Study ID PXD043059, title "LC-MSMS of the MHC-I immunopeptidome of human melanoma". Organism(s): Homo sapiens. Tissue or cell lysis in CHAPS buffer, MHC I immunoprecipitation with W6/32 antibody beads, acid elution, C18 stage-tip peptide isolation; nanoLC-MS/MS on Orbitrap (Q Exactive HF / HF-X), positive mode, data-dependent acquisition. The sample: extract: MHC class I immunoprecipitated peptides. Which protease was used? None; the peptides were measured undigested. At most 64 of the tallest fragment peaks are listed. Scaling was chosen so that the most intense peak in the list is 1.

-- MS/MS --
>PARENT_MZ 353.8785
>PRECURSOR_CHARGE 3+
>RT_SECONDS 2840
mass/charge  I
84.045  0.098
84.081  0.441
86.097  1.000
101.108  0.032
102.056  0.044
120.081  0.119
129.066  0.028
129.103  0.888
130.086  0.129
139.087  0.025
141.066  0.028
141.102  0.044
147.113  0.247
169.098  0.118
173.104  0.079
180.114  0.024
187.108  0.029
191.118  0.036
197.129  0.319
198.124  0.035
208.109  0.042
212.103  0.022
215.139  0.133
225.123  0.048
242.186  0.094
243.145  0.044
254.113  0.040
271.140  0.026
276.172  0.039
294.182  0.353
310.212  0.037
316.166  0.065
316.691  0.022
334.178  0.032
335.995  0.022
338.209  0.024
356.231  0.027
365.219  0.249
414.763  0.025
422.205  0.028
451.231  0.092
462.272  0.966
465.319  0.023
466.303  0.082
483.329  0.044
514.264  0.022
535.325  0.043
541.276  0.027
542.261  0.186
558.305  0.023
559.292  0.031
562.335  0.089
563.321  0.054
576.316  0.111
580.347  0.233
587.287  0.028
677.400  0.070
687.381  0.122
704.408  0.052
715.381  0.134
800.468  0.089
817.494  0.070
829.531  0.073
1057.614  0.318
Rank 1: ELIKNPAFK
Probability correct: 99%
Other possibilities: none
Modifications: none
Molecular formula: C50H82N12O13
Intensity explained: 75%
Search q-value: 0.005
Protein match: CCR4-NOT transcription complex subunit 1 (CNOT1, A5YKK6)
Neutral mass: 1058.614 Da
Order not shown by the fragments: E1-L2
Interpreted peaks:
- 84.05: imm. E-H2O
- 84.08: imm. K-NH3
- 86.10: imm. L/I
- 101.11: imm. K
- 102.06: a1
- 120.08: imm. F
- 129.10: y1-H2O
- 130.09: y1-NH3
- 141.10: internal PA-CO
- 147.11: y1
- 169.10: internal PA
- 212.10: internal NP
- 215.14: a2
- 225.12: b2-H2O
- 242.19: internal IK
- 243.15: internal KN
- 276.17: y2-H2O
- 294.18: y2
- 316.17: internal PAF
- 338.21: b3-H2O
- 356.23: internal IKN
- 365.22: y3
- 462.27: y4
- 466.30: b4-H2O
- 559.29: y5-NH3
- 576.32: y5
- 580.35: b5-H2O
- 677.40: b6-H2O
- 687.38: y6-NH3
- 704.41: y6
- 800.47: y7-NH3
- 817.49: y7